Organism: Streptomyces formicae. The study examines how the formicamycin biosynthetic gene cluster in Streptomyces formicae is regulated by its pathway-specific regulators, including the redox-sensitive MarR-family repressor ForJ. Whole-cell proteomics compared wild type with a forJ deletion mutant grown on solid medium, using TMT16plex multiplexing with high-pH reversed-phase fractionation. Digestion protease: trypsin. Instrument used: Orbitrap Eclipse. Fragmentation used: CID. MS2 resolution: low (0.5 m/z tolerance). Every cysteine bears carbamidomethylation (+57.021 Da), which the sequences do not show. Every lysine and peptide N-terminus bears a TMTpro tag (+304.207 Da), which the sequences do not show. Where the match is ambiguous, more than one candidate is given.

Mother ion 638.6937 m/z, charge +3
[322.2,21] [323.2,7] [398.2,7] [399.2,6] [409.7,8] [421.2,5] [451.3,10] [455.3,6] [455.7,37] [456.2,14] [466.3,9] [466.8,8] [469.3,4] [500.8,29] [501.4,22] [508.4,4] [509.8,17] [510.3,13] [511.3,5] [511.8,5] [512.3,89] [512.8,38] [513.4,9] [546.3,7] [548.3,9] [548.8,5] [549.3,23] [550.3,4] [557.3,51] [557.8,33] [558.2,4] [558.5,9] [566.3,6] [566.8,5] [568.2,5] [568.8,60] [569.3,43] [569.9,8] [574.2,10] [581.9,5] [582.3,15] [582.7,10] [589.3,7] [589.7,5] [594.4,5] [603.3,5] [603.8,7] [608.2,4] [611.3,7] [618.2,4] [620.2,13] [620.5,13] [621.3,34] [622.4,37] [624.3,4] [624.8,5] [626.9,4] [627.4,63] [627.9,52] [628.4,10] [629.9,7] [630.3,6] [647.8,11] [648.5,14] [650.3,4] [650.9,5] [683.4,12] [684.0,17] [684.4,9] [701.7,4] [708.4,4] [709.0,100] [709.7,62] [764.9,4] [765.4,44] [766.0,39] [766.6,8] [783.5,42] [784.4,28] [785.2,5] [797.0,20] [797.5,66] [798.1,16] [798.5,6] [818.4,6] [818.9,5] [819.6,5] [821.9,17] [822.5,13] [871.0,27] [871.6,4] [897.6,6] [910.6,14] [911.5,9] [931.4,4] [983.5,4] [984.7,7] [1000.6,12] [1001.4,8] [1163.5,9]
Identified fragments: y2 = 322.2, y3 = 421.2, b7-H2O++ = 500.8, b7++ = 509.8, y9++ = 548.8, y4 = 549.3, y4 iso1 = 550.3, b8-H2O++ = 557.3, y5 = 620.5, b9++ = 647.8, b10++ = 683.4, y6-H2O = 765.4, y6 = 783.5, b12++ = 797.0, b5 = 818.4, b6 = 931.4, y8 = 983.5, b7-H2O = 1000.6, b7-H2O iso1 = 1001.4
Best match: ALEAELSLYAQVFR - fairly high
Monoisotopic mass: 1913.0583 Da; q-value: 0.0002; Precursor neutral mass: 1913.059 Da; Order not shown by the fragments: A1-E5, F13-R14